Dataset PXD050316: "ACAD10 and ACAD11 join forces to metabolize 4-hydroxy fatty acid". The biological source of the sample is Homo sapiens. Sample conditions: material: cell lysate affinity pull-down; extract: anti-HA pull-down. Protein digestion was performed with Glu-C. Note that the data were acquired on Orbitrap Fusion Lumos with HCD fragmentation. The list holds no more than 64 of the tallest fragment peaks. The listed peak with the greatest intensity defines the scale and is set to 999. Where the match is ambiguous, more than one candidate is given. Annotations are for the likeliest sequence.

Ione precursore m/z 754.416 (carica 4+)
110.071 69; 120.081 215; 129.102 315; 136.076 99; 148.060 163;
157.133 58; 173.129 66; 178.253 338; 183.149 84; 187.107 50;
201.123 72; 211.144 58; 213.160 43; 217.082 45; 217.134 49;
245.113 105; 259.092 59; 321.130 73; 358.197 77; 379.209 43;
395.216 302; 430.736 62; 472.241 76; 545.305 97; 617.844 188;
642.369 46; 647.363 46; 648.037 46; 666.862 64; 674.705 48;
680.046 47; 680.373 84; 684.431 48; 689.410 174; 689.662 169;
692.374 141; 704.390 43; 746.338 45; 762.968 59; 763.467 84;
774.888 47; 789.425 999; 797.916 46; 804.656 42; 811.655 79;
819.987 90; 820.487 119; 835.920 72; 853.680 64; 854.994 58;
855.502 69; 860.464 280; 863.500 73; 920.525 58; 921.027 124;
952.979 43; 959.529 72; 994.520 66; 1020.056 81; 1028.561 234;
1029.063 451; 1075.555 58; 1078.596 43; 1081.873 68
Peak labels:
imm. F 120.08
y1 148.06
a2 157.13
internal SL-CO 173.13
internal SV 187.11
internal SL 201.12
internal TD 217.08
y2-NH3 259.09
y6 2+ 395.22
y7 2+ 430.74
y4 545.31
internal PFLRQ 642.37
y5 692.37
b14 2+ 762.97
b14 2+ M+1 763.47
y6 789.43
b15 2+ 819.99
b15 2+ M+1 820.49
b16-NH3 2+ 854.99
b16-NH3 2+ M+1 855.50
y7 860.46
b16 2+ 863.50
b17 2+ 920.53
b17 2+ M+1 921.03
y8 959.53
y17-H2O 2+ 994.52
b19-NH3 2+ 1020.06
b19 2+ 1028.56
b19 2+ M+1 1029.06
Shortlist:
  LASVSLKNPVRIFVNSNTDVAPFLRQE: probable, 90%
Modified residues: none
Molecular formula: C135H220N38O40
Calculated mass: 3013.6349 Da
Intensity explained: 59%
Backbone bonds with an ion: 10 of 26
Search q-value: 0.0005
Protein match: Probable ATP-dependent RNA helicase DDX27 (DDX27, Q96GQ7)
Location: 381-407
Neutral mass: 3013.635 Da
Specificity: one end was not made by the enzyme
Residues whose order the peaks leave open: L1-V14, T18-D19, L24-Q26